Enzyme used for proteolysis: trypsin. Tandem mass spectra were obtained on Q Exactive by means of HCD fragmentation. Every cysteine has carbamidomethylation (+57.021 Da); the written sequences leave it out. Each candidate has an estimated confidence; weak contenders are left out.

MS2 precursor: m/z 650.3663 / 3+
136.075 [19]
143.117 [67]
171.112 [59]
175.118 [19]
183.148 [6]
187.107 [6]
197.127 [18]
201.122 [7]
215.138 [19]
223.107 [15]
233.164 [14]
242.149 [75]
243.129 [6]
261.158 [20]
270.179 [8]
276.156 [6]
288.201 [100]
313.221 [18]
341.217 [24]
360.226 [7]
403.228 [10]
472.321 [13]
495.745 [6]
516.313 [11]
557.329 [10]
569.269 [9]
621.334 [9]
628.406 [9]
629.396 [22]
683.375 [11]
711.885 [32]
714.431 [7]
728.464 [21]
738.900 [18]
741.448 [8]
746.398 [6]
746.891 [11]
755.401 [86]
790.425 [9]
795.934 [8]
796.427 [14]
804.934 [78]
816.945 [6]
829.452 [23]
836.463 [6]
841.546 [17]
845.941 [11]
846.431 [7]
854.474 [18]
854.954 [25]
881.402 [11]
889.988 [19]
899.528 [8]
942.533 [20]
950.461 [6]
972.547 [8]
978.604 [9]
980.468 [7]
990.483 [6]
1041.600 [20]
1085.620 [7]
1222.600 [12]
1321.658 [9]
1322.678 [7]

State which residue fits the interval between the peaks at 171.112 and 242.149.
Gap of 71.037 observed, consistent with residue mass 71.037 for alanine (A).

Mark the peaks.
175.118,y1
288.201,y2
403.228,y3
516.313,y4
629.396,y5
728.464,y6
841.546,y7
978.604,y8
683.375,y12²⁺
711.885,y13²⁺
755.401,y14²⁺
804.934,y15²⁺
854.474,y16²⁺
889.988,y17²⁺
171.112,b2
242.149,b3
341.217,b4
746.398,y14-H2O²⁺
746.891,y14-NH3²⁺
795.934,y15-H2O²⁺
796.427,y15-NH3²⁺
143.117,a2
313.221,a4
187.107,internal VS
270.179,internal AVV

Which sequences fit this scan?
GIAVVSGGTDNHLVLLDLR (99%)

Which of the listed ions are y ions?
y1, y2, y3, y4, y5, y6, y7, y8, y12, y13, y14, y15, y16 and y17.

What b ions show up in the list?
b2, b3 and b4.

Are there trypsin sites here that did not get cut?
No site was missed.